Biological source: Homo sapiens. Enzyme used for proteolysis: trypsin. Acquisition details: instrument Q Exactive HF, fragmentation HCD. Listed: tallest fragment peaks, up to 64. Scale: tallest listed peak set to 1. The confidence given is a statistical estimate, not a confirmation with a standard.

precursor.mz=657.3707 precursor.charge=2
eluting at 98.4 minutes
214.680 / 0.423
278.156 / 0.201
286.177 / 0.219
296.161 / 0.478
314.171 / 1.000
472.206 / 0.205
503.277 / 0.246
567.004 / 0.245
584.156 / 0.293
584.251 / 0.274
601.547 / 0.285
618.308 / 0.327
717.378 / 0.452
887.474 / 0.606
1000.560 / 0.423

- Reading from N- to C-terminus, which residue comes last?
  K (lysine).

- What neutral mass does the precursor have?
  From (m/z − 1.00728) × 2 we get 1312.727 Da.

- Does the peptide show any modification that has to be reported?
  Yes, this peptide has acetylation on the N-terminus and acetylation on K5.

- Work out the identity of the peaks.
  503.277 = y4; 618.308 = y5; 717.378 = y6; 887.474 = y7; 1000.560 = y8; 314.171 = b3; 296.161 = b3-H2O; 286.177 = a3

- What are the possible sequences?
  [+42.0106]-ASLLK[+42.0106]VDQEVK
Confidence: 99%

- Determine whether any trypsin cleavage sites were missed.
  It has none.

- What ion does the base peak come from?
  For m/z 314.171, the assignment is b3: the first 3 residues (ASL), charge 1+.

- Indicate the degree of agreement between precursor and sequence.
  +2.3 ppm, based on a calculated m/z of 657.3692.

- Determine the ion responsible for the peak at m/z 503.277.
  The m/z 503.277 peak is y4, meaning the last 4 residues (QEVK), charge 1+.